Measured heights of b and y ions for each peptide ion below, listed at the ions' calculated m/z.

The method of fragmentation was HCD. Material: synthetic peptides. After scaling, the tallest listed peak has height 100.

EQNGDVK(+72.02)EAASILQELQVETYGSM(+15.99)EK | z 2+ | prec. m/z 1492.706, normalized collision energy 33
147.113, 23 <y1>
510.223, 35 <y4>
544.200, 38 <b5>
567.244, 100 <y5>
730.308, 44 <y6>
831.355, 90 <y7>
960.398, 94 <y8>
1059.466, 41 <y9>

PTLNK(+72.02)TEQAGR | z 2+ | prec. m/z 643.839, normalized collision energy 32
175.119, 100 <y1>
199.108, 23 <b2>
232.140, 5 <y2>
303.178, 11 <y3>
312.192, 1 <b3>
364.203, 1 <b6++>
431.236, 3 <y4>
488.246, 1 <y8++>
492.753, 3 <b8++>
544.788, 7 <y9++>
560.279, 8 <y5>
661.326, 21 <y6>
727.398, 3 <b6>
861.442, 15 <y7>
975.485, 23 <y8>
984.500, 3 <b8>
1088.569, 20 <y9>
1189.617, 18 <y10>

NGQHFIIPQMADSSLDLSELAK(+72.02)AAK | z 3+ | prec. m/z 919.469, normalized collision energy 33
147.113, 91 <y1>
218.150, 30 <y2>
489.303, 24 <y4>
560.340, 22 <y5>
697.342, 38 <b6>
810.426, 100 <b7>
889.499, 45 <y8>
1117.610, 23 <y10>

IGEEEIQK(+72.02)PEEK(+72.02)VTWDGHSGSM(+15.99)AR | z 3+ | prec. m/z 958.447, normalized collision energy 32
171.113, 15 <b2>
175.119, 32 <y1>
246.156, 2 <y2>
409.682, 7 <y8++>
429.198, 31 <b4>
537.245, 16 <y5>
558.241, 43 <b5>
560.235, 6 <y10++>
610.759, 4 <y11++>
671.325, 17 <b6>
761.336, 32 <y7>
799.383, 34 <b7>
818.357, 30 <y8>
827.415, 7 <b13++>
933.384, 31 <y9>
937.921, 100 <y16++>
999.499, 14 <b8>
1037.979, 30 <y17++>
1102.008, 6 <y18++>
1119.464, 16 <y10>
1220.511, 31 <y11>
1223.071, 9 <y20++>
1319.580, 7 <y12>
1874.834, 2 <y16>

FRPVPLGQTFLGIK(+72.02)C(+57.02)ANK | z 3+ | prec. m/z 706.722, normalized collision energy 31
147.113, 100 <y1>
261.156, 37 <y2>
299.179, 72 <b5++>
304.177, 32 <b2>
332.193, 16 <y3>
355.721, 10 <b6++>
384.232, 17 <b7++>
448.261, 29 <b8++>
498.785, 33 <b9++>
500.298, 81 <b4>
628.861, 15 <b11++>
704.866, 5 <y12++>
710.435, 38 <b6>
767.456, 45 <b7>
805.424, 4 <y6>
862.445, 37 <y7>
895.515, 28 <b8>
975.529, 5 <y8>
986.046, 7 <y17++>
986.527, 2 <b17++>
996.562, 45 <b9>
1143.631, 3 <b10>
1223.645, 5 <y10>
1256.715, 2 <b11>
1313.736, 9 <b12>
1351.704, 4 <y11>
1426.821, 5 <b13>
1626.937, 2 <b14>

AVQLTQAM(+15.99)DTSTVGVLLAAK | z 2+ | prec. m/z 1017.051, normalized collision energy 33
147.113, 22 <y1>
171.113, 28 <b2>
218.150, 13 <y2>
289.187, 25 <y3>
299.171, 100 <b3>
402.271, 31 <y4>
412.255, 19 <b4>
513.303, 14 <b5>
515.355, 33 <y5>
641.362, 5 <b6>
671.445, 44 <y7>
712.399, 14 <b7>
770.513, 11 <y8>
871.561, 9 <y9>
958.593, 22 <y10>
974.461, 11 <b9>
1059.641, 20 <y11>
1174.668, 21 <y12>
1321.703, 15 <y13>
1392.740, 35 <y14>
1520.799, 8 <y15>
1621.847, 17 <y16>

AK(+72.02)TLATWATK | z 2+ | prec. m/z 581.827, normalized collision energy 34
147.113, 14 <y1>
248.160, 17 <y2>
272.160, 50 <b2>
319.198, 18 <y3>
373.208, 20 <b3>
505.277, 18 <y4>
546.308, 4 <y9++>
606.325, 22 <y5>
677.362, 35 <y6>
790.446, 33 <y7>
891.493, 100 <y8>

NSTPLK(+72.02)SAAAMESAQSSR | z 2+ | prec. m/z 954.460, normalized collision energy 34
175.119, 41 <y1>
202.082, 21 <b2>
262.151, 14 <y2>
349.183, 7 <y3>
477.242, 10 <y4>
548.279, 6 <y5>
635.311, 22 <y6>
764.353, 17 <y7>
803.399, 9 <y15++>
823.888, 5 <b16++>
895.394, 28 <y8>
966.431, 42 <y9>
1037.468, 37 <y10>
1108.505, 32 <y11>
1195.537, 100 <y12>
1395.653, 32 <y13>
1605.790, 33 <y15>

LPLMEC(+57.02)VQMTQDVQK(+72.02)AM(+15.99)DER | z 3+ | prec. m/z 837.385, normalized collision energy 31
175.119, 100 <y1>
211.144, 23 <b2>
304.162, 55 <y2>
324.228, 10 <b3>
419.188, 18 <y3>
419.192, 18 <y6++>
455.269, 7 <b4>
483.221, 13 <y7++>
566.224, 34 <y4>
584.311, 9 <b5>
637.261, 44 <y5>
704.822, 3 <y11++>
834.372, 5 <y13++>
965.436, 46 <y7>
1064.504, 7 <y8>
1103.996, 3 <b18++>
1179.531, 17 <y9>
1307.590, 5 <y10>
1408.637, 5 <y11>
1446.643, 2 <b12>
1539.678, 3 <y12>

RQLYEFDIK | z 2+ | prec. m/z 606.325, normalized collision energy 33
147.113, 27 <y1>
260.197, 27 <y2>
285.167, 1 <b2>
345.682, 1 <b5++>
375.224, 2 <y3>
398.251, 3 <b3>
522.292, 2 <y4>
561.314, 5 <b4>
651.335, 1 <y5>
690.357, 17 <b5>
837.425, 4 <b6>
927.482, 1 <y7>
952.452, 100 <b7>
1055.541, 1 <y8>
1065.536, 7 <b8>